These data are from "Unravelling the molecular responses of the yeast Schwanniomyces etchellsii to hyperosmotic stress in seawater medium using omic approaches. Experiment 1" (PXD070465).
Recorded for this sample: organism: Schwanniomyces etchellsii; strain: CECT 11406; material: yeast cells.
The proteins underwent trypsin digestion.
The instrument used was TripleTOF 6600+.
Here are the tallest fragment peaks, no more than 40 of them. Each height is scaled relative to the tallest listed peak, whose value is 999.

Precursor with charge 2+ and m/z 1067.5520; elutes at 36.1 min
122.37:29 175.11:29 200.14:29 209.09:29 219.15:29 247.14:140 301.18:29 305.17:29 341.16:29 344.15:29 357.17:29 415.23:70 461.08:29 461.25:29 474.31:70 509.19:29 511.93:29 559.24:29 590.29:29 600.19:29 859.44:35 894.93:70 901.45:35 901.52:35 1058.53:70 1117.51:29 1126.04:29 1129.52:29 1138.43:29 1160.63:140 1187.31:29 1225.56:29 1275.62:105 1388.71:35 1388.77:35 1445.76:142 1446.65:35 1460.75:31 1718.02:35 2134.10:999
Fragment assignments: 2134.10 parent; 1445.76 y12; 247.14 b2; 1160.63 y9; 474.31 y4; 894.93 y15²⁺; 859.44 b8; 1388.71 y11; 219.15 a2
Putative peptide: VFVDVEGLDWDKAWSIVR
Est. probability: 90%
Alternative assignments: none
Chemical formula: C100H148N24O28
Calculated mass: 2133.0895 Da
Error: -0.0 ppm
Matched intensity: 60%
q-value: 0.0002
Order not shown by the fragments: V1-F2, D4-E6, W10-W14, S15-R18